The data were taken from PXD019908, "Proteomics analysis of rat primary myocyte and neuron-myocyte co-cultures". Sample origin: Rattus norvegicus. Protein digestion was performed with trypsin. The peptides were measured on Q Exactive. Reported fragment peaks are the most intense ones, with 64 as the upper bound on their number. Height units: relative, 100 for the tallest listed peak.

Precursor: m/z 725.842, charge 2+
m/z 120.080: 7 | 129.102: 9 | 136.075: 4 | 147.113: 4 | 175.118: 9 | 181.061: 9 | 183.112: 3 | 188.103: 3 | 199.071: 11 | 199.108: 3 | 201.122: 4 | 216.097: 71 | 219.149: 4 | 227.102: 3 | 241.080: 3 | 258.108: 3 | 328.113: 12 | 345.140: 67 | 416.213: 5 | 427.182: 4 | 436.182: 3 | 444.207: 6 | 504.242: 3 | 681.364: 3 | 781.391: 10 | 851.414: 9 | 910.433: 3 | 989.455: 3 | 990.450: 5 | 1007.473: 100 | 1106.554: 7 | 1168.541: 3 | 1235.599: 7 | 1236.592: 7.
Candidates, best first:
1. SQEVPESSTVTMR, near certain, 99%
Modifications: none | Elemental formula: C58H99N17O24S | Calculated mass: 1449.6770 Da | Explained intensity: 84% | Cleavages seen: 6 of 12 | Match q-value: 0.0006 | Precursor neutral mass: 1449.669 Da | Stretches of unproven order: S1-Q2, S7-M12
Matched peaks:
m/z 120.080: 7 ? | 129.102: 9 ? | 136.075: 4 ? | 147.113: 4 ? | 175.118: 9 y1 | 181.061: 9 ? | 183.112: 3 internal TV-H2O | 188.103: 3 a2 | 199.071: 11 b2-NH3 | 199.108: 3 internal PE-CO | 201.122: 4 internal TV | 216.097: 71 b2 | 219.149: 4 ? | 227.102: 3 internal PE | 241.080: 3 ? | 258.108: 3 internal QE | 328.113: 12 b3-NH3 | 345.140: 67 b3 | 416.213: 5 a4 | 427.182: 4 b4-NH3 | 436.182: 3 ? | 444.207: 6 b4 | 504.242: 3 y9(2+) | 681.364: 3 ? | 781.391: 10 y7 | 851.414: 9 ? | 910.433: 3 y8 | 989.455: 3 y9-H2O | 990.450: 5 y9-NH3 | 1007.473: 100 y9 | 1106.554: 7 y10 | 1168.541: 3 ? | 1235.599: 7 y11 | 1236.592: 7 ?.